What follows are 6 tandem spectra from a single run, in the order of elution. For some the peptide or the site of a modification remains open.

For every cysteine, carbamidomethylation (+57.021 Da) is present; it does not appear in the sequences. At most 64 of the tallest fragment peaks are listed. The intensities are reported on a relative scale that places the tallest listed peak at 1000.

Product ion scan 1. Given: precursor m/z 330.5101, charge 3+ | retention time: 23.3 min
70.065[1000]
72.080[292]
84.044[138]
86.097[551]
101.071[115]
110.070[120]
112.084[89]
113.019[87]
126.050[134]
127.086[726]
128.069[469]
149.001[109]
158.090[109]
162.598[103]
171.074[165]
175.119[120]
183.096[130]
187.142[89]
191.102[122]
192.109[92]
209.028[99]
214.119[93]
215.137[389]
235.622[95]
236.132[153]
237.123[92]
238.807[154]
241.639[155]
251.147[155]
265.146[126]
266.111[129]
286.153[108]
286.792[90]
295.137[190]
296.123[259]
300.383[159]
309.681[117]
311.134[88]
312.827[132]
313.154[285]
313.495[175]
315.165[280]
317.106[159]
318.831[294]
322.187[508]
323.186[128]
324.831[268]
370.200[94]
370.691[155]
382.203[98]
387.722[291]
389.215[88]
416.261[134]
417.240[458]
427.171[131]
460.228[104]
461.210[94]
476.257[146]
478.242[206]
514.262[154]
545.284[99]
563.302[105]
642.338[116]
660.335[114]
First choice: QSPPSK(+43.01)FR
Conf.: 0.85
Next best: something else (confidence 0.15)
Fragment matches: 70.065 = Imm-P, 84.044 = Imm-Q-NH3, 101.071 = a1, 158.090 = y1-NH3, 175.119 = y1, 295.137 = b3-H2O, 296.123 = b3-NH3, 313.154 = b3, 322.187 = y2, 324.831 = parent-NH3+++, 387.722 = y6++, 476.257 = y3-NH3, 563.302 = y4-NH3, 660.335 = y5-NH3

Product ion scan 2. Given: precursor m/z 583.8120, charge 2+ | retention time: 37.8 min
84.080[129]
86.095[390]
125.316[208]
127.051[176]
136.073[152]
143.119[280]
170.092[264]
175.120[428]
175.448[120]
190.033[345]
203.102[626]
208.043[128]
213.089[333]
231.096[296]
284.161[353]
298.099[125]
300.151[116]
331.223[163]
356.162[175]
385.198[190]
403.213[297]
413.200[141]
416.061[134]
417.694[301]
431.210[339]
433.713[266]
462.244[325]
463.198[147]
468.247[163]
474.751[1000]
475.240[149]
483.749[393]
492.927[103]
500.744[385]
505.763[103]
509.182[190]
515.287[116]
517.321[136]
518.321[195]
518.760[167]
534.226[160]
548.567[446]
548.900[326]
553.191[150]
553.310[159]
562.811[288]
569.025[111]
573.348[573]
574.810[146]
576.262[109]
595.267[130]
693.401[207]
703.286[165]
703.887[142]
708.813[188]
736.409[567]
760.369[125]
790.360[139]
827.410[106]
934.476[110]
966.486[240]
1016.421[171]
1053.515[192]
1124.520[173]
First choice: LSTEYGGLK(+43.01)R
Conf.: 0.75
Next best: something else (confidence 0.25)
Fragment matches: 86.095 = Imm-L/I, 136.073 = Imm-Y, 175.120 = y1, 284.161 = b3-H2O, 403.213 = a4, 413.200 = b4-H2O, 431.210 = b4, 474.751 = y8-H2O++, 475.240 = y8-NH3++, 483.749 = y8++, 518.760 = y9-NH3++, 573.348 = y5, 574.810 = parent-H2O++, 576.262 = b5-H2O, 736.409 = y6, 966.486 = y8, 1053.515 = y9

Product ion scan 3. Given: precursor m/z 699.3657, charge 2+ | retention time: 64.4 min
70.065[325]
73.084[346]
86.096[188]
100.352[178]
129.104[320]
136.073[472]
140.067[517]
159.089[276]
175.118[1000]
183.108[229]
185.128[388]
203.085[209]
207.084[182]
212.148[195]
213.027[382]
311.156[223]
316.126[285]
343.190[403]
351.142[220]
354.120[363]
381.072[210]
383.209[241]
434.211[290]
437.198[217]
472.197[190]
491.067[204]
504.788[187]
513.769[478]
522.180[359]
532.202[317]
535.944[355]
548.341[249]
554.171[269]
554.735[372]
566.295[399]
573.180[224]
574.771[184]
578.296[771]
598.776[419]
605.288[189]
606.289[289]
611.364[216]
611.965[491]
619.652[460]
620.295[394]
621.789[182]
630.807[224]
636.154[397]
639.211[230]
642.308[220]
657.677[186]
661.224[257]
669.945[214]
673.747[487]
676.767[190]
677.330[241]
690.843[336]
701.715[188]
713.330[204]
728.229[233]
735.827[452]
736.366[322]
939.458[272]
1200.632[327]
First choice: unknown

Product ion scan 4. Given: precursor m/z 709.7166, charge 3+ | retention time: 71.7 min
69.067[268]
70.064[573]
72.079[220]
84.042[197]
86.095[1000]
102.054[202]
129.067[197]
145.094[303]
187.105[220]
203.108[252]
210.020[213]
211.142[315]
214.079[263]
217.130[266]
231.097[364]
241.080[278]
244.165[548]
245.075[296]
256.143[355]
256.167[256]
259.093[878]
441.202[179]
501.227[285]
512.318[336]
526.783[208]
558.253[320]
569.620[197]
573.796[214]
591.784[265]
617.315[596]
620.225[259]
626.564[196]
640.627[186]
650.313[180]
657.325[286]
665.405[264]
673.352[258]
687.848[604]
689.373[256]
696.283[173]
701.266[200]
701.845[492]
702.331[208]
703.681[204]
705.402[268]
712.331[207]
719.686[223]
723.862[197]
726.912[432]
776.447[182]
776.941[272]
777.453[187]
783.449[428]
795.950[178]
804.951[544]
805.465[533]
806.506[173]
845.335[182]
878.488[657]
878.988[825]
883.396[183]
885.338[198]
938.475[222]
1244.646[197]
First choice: EEIFGVSDRPITATVPK(+43.01)PK
Conf.: 0.35
Next best: something else (confidence 0.65)
Fragment matches: 70.064 = Imm-P, 72.079 = Imm-V, 86.095 = Imm-L/I, 102.054 = a1, 231.097 = a2, 241.080 = b2-H2O, 244.165 = y2, 259.093 = b2, 501.227 = b4-H2O, 512.318 = y4, 558.253 = b5-H2O, 657.325 = b6-H2O, 726.912 = y13++, 776.447 = y14++, 795.950 = y15-H2O++, 804.951 = y15++, 878.488 = y16++, 878.988 = y16++ 13C

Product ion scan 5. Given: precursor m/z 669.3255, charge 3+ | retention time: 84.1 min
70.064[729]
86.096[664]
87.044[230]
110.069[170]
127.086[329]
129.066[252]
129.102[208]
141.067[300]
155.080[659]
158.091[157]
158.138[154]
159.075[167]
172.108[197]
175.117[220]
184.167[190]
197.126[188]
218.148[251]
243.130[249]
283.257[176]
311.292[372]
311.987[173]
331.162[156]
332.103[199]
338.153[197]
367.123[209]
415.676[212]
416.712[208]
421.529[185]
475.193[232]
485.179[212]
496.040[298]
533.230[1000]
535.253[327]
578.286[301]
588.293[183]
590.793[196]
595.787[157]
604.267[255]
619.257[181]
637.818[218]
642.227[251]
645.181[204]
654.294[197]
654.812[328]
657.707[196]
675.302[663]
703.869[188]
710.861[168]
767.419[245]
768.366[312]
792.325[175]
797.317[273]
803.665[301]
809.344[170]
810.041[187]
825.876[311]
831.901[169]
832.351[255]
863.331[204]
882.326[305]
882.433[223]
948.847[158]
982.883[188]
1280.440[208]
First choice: EILDDIDAPTIIAAGDADR with a sodium ion in place of a proton (+21.982 Da); the site is not settled
Conf.: 0.40
Next best: something else (confidence 0.60)
Fragment matches: 70.064 = Imm-P, 86.096 = Imm-L/I, 158.091 = y1-NH3, 175.117 = y1, 243.130 = b2, 338.153 = y7++, 533.230 = y5, 604.267 = y6, 675.302 = y7, 710.861 = y14++, 768.366 = y15++, 825.876 = y16++, 882.433 = y17++

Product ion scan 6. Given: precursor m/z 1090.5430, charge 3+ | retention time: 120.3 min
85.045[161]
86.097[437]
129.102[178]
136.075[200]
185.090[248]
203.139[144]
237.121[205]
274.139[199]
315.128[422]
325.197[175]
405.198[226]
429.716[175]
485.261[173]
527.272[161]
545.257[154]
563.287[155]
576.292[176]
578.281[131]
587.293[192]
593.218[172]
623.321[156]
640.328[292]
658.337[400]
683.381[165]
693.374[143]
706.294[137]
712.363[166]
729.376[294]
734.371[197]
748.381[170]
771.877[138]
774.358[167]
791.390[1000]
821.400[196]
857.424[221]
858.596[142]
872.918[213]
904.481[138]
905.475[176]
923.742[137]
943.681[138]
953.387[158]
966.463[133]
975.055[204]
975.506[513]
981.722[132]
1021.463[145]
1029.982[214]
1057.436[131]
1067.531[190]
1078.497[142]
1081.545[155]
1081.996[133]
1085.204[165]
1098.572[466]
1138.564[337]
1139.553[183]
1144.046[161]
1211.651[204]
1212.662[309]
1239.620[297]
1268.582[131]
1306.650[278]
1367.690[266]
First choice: TTAAEALAQQLIGAADYDVQTYAISQK(+43.01)EEK
Conf.: 0.80
Next best: TTAAEALAQQLIGAADYDVQTYAISQKEEK(+43.01) (confidence 0.10)
Too few site-determining ions to place the modification firmly.
Fragment matches (top candidate): 86.097 = Imm-L/I, 129.102 = y1-H2O, 136.075 = Imm-Y, 185.090 = b2-H2O, 274.139 = b3, 315.128 = int GAAD, 405.198 = y3, 545.257 = b6, 576.292 = y4, 640.328 = b7-H2O, 658.337 = b7, 729.376 = b8, 774.358 = y6-NH3, 791.390 = y6, 857.424 = b9, 872.918 = y14++, 904.481 = y7, 975.506 = y8, 1021.463 = y18-NH3++, 1029.982 = y18++, 1081.545 = b11-NH3, 1098.572 = b11, 1138.564 = y9, 1211.651 = b12, 1239.620 = y10, 1306.650 = y23++, 1367.690 = y11

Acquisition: The biological source of the sample is Haloferax mediterranei ATCC 33500. Sample details: strain: R-4 (ATCC 33500); material: membrane fraction (detergent micelles); genotype: wild type; treatment: anaerobic with 50 mM nitrate (denitrifying); time: 6 days anaerobic incubation; medium: 20% salt water with 0.5% yeast extract; extract: Triton X-100 solubilised membrane proteins; method: reversed-phase peptide LC, positive ESI QTOF, Auto MS/MS. The protein sample was treated with trypsin for digestion. The experiment used CID for fragmentation.